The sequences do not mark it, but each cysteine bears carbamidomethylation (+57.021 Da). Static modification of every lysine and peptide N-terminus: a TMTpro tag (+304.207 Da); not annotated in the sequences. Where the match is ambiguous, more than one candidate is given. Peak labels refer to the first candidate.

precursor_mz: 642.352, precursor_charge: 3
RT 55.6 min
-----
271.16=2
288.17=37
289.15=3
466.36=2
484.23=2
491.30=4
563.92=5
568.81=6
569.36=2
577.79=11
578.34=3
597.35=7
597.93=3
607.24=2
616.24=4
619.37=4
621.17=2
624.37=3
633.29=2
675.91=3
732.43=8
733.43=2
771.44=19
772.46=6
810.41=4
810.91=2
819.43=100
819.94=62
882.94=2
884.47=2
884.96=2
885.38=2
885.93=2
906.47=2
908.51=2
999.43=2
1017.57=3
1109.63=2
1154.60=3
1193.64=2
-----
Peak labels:
- y2 +IR, 288.17
- y7, 771.44
- y8 +H, 908.51
- y11 +PST, 1193.64
- y11(2+), 597.35
- b2 +AD, 491.30
- b3 +Q, 619.37
- b4 +L, 732.43
- b7 +PST, 1017.57
- b8 +H, 1154.60
- b8(2+), 577.79
- b10(2+) +PV, 675.91
- b13(2+) +TAD, 819.43
- b8-H2O(2+), 568.81
- b13-H2O(2+), 810.41
- b4 isotope, 733.43
- y7 isotope, 772.46
Likeliest peptide: ADQLPSTHPVTADIR
ID confidence: 99%
Mods: only the fixed ones
Chemical formula: C77[13C]7H138N22[15N]2O27
Monoisotopic mass: 1924.0339 Da
Explained intensity: 66%
Bond coverage: 7 of 14
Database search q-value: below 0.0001
Measured neutral mass: 1924.034 Da

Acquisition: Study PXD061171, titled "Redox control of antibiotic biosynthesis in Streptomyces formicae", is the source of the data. Sample origin: Streptomyces formicae. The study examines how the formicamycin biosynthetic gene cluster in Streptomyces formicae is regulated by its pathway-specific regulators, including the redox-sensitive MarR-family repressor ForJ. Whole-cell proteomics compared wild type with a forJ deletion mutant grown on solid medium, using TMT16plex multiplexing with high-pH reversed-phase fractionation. Recorded for this sample: material: whole-cell biomass; medium: SFM agar; time: 5 days growth. Digested with trypsin. Measured on Orbitrap Eclipse (CID). Fragments were measured at unit resolution, so match them within 0.5 m/z.